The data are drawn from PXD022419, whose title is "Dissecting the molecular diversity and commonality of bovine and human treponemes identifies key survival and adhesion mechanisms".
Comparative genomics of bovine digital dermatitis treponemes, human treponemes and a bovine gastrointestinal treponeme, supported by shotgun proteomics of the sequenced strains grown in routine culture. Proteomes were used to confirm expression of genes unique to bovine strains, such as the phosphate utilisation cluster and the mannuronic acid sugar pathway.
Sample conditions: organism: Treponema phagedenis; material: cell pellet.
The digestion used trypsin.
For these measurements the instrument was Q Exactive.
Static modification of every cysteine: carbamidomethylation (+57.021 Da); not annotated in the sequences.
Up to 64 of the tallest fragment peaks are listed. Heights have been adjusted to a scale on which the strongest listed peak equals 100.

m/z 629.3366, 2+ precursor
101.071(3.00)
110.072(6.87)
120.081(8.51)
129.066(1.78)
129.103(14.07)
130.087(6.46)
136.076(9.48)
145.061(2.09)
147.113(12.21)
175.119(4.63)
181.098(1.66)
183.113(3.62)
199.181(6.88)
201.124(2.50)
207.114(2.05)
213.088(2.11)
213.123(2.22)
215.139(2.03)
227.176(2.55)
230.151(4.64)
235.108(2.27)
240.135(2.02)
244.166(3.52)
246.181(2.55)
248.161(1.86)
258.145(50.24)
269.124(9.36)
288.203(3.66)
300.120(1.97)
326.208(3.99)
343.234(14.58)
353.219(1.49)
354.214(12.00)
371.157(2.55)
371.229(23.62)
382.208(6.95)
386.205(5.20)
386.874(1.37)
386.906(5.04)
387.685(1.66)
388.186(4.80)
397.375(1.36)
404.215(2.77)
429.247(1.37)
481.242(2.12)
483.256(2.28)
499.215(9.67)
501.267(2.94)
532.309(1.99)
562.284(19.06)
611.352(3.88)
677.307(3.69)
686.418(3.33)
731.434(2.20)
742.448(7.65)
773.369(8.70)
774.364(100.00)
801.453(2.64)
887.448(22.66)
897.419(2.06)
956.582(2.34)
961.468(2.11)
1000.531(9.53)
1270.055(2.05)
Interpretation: SGIIIPDSAQEK, 99%
Mods: none; Error: -2.1 ppm; Bond coverage: 8 of 11; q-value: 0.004; Observed mass: 1256.659 Da; Termini: one end was not made by the enzyme; Order taken from the database: S1-G2, S8-A9, Q10-E11
Peak labels: immonium Q at 101.071, y(1)-H2O at 129.103, y(1)-NH3 at 130.087, b(2) at 145.061, y(1) at 147.113, internal II-CO at 199.181, internal PD at 213.088, internal II at 227.176, a(3) at 230.151, b(3)-H2O at 240.135, b(3) at 258.145, internal PDS at 300.120, a(4) at 343.234, b(4)-H2O at 353.219, internal PDSA at 371.157, b(4) at 371.229, y(3)-H2O at 386.205, y(7)^2 at 387.685, y(3) at 404.215, internal PDSAQ at 499.215, y(5) at 562.284, y(6) at 677.307, y(7) at 774.364, y(8) at 887.448, y(9) at 1000.531